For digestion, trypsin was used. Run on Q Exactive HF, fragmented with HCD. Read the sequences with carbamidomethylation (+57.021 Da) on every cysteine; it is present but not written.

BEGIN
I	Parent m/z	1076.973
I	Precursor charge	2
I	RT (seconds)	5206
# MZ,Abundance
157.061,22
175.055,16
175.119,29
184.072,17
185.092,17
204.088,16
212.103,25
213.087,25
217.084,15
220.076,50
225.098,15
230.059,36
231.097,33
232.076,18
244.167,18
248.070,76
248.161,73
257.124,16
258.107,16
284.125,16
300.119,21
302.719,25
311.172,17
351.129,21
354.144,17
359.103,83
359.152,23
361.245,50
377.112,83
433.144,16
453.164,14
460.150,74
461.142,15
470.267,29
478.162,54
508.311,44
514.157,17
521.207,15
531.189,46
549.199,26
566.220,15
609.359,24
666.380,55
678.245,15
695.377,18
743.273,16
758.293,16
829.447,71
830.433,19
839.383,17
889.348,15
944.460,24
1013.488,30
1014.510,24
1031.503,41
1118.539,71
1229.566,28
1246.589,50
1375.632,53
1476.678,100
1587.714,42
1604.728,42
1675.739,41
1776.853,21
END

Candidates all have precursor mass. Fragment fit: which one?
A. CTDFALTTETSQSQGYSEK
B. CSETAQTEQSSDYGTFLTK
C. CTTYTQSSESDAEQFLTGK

B
b and y ions matched to peaks: 2 for A, 18 for B and 0 for C.

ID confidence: confident, 99%
Fragment ions: 213.087 -> internal-ET-18, 217.084 -> internal-SE, 220.076 -> a2, 230.059 -> b2-18, 231.097 -> internal-ET, 248.070 -> b2, 248.161 -> y2, 258.107 -> internal-EQ, 359.103 -> b3-18, 361.245 -> y3, 377.112 -> b3, 453.164 -> internal-SSDY, 460.150 -> b4-18, 478.162 -> b4, 508.311 -> y4, 531.189 -> b5-18, 549.199 -> b5, 609.359 -> y5, 666.380 -> y6, 829.447 -> y7, 889.348 -> b8-18, 944.460 -> y8, 1013.488 -> y9-18, 1031.503 -> y9, 1118.539 -> y10, 1229.566 -> y11-17, 1246.589 -> y11, 1375.632 -> y12, 1476.678 -> y13, 1587.714 -> y14-17, 1604.728 -> y14, 1776.853 -> y16